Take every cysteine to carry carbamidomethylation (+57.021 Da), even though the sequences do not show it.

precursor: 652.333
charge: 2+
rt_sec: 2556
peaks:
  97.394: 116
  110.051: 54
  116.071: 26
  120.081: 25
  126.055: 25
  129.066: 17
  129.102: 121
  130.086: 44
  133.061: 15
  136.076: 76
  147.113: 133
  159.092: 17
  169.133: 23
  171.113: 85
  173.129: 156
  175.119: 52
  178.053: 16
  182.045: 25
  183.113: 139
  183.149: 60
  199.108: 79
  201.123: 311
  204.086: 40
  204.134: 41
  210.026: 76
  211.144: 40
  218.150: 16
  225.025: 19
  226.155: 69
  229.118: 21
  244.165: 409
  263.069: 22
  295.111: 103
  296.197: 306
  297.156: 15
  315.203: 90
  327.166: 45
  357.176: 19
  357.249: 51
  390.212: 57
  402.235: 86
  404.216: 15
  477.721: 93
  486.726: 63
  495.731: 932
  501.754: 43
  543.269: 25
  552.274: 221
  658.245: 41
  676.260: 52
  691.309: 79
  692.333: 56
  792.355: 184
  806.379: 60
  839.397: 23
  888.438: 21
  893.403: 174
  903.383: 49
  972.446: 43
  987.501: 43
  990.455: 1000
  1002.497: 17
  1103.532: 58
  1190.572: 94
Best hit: ISLPTTCESPAK (very strong)
Modified residues: only the fixed ones
Chemical formula: C55H94N14O20S
Calculated monoisotopic mass: 1302.6490 Da
Intensity explained: 70%
Protein's organism: Porites lobata
Precursor neutral mass: 1302.651 Da
Matched peaks: 129.102 = y1-18; 130.086 = y1-17; 147.113 = y1; 171.113 = internal PT-28; 173.129 = a2; 183.113 = b2-18; 183.149 = internal LP-28; 199.108 = internal PT; 201.123 = b2; 211.144 = internal LP; 218.150 = y2; 296.197 = b3-18; 315.203 = y3; 402.235 = y4; 486.726 = y9-18(2+); 495.731 = y9(2+); 543.269 = y10-18(2+); 552.274 = y10(2+); 676.260 = internal PTTCES; 691.309 = y6; 792.355 = y7; 893.403 = y8; 972.446 = y9-18; 990.455 = y9; 1103.532 = y10; 1190.572 = y11

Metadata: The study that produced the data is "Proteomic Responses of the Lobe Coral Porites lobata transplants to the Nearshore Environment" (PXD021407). Taxonomy: Porites lobata. Sample conditions: material: coral fragment; extract: host S9 post-mitochondrial protein fraction, tryptic digest. Cleavage enzyme: trypsin. Peptides were fragmented with HCD and the spectra were recorded on Q Exactive.